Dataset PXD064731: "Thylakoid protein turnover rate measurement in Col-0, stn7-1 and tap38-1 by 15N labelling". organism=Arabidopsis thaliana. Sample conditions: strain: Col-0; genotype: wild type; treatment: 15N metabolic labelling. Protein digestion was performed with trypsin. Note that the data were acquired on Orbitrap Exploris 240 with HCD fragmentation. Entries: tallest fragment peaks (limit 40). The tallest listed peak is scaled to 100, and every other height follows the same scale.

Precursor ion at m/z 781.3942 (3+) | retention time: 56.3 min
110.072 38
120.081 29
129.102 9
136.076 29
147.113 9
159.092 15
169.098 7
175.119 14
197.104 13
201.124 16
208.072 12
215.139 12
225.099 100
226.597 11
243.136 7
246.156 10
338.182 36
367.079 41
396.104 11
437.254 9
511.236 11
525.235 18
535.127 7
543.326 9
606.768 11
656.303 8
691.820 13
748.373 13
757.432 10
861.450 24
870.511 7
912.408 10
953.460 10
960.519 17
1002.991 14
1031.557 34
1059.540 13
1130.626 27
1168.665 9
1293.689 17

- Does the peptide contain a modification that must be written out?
  No, none to report.

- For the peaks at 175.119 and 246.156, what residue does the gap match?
  Between the peaks lies a gap of 71.037, matching alanine (A), for which the residue mass is 71.037.

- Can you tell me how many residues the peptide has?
  21 residues long.

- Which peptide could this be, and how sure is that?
  1. SHIVTGDDSHYVAVIMELEAR: 99%

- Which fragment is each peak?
  175.119: y1 +R, 246.156: y2 +A, 748.373: y6, 861.450: y7 +I, 960.519: y8 +V, 1031.557: y9 +A, 1130.626: y10 +V, 1293.689: y11 +Y, 953.460: y17^2, 1002.991: y18^2 +V, 1059.540: y19^2 +I, 225.099: b2 +SH, 338.182: b3 +I, 437.254: b4 +V, 912.408: b9, 525.235: b10^2 +H, 606.768: b11^2 +Y, 656.303: b12^2 +V, 691.820: b13^2 +A, 197.104: a2, 201.124: internal-VT, 215.139: internal-EL-28, 243.136: internal-EL, 110.072: Imm-H, 136.076: Imm-Y

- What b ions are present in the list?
  b2, b3, b4, b9, b10, b11, b12 and b13.

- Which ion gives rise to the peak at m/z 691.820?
  The ion b13^2 gives the peak at m/z 691.820; it corresponds to the first 13 residues (SHIVTGDDSHYVA), charge 2+.

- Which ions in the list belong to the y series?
  y1, y2, y6, y7, y8, y9, y10, y11, y17, y18 and y19.